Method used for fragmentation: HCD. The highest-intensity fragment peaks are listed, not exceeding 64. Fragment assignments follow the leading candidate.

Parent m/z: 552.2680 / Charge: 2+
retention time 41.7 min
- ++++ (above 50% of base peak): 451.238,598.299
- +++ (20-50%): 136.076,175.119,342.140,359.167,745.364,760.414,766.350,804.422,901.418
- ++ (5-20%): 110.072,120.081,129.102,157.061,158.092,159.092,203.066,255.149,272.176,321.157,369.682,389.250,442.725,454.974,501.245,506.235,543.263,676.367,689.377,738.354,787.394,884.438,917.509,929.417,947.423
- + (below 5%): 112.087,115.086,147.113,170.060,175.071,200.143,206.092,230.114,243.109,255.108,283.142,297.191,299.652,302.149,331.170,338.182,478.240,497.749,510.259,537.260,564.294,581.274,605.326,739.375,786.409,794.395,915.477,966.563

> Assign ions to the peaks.
175.119 is y1 +R, 338.182 is y2 +Y, 501.245 is y3 +Y, 598.299 is y4 +P, 299.652 is y4(2+), 745.364 is y5 +F, 451.238 is y6(2+) +R, 203.066 is b2 +SN[Deamidated], 359.167 is b3 +R, 506.235 is b4 +F, 302.149 is b5(2+) +P, 766.350 is b6 +Y, 929.417 is b7 +Y, 158.092 is y1-NH3, 321.157 is y2-NH3, 581.274 is y4-NH3, 884.438 is y6-NH3, 442.725 is y6-NH3(2+), 342.140 is b3-NH3, 175.071 is a2, 331.170 is a3, 478.240 is a4, 738.354 is a6, 901.418 is a7, 543.263 is parent-H2O(2+), 564.294 is int(RFPY), 112.087 is imm(R-NH3), 120.081 is imm(F), 136.076 is imm(Y)

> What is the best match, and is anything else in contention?
SN[Deamidated]RFPYYR (high, 99%)

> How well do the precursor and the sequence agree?
Calculation gives m/z 552.2671, hence an error of +1.7 ppm.

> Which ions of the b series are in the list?
b2, b3, b4, b5, b6 and b7.